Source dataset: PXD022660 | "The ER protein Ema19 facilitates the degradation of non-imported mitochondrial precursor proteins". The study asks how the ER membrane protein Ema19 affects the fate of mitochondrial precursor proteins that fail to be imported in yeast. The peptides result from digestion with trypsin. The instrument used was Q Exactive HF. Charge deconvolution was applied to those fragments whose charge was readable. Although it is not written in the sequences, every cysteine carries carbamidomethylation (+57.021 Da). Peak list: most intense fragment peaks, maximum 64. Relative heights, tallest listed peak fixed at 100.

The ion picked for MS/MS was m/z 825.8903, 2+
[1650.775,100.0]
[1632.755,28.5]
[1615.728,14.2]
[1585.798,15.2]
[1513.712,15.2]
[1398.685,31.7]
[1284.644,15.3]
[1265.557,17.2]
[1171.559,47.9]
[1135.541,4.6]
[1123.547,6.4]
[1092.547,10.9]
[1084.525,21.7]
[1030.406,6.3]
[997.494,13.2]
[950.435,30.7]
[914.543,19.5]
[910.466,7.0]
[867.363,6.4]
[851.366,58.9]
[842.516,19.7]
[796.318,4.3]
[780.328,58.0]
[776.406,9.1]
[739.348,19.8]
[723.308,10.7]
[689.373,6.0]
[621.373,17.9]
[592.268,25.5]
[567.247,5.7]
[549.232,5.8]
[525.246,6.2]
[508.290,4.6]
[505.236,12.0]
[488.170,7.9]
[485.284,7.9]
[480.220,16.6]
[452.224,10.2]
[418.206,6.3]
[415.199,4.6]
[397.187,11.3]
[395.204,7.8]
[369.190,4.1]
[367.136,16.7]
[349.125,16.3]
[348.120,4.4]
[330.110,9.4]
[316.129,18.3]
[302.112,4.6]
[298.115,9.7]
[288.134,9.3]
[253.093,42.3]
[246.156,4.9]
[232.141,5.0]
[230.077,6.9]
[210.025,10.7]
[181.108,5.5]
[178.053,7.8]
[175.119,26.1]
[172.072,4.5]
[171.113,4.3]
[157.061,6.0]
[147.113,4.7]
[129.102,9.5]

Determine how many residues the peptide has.
It has 15 residues.

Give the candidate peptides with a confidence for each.
#1 HDNLSSSSSDIIYGR (0.99)

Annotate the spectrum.
y1 at 175.12 | y2 at 232.14 | b2 at 253.09 | b3-H2O at 349.13 | b3 at 367.14 | y3 at 395.20 | a4 at 452.22 | b4 at 480.22 | y4 at 508.29 | b5 at 567.25 | y5 at 621.37 | b7-H2O at 723.31 | y8 at 910.47 | y9 at 997.49 | b10 at 1030.41 | y10 at 1084.53 | y11 at 1171.56 | y12 at 1284.64 | y13 at 1398.69 | y14 at 1513.71 | prec at 1650.78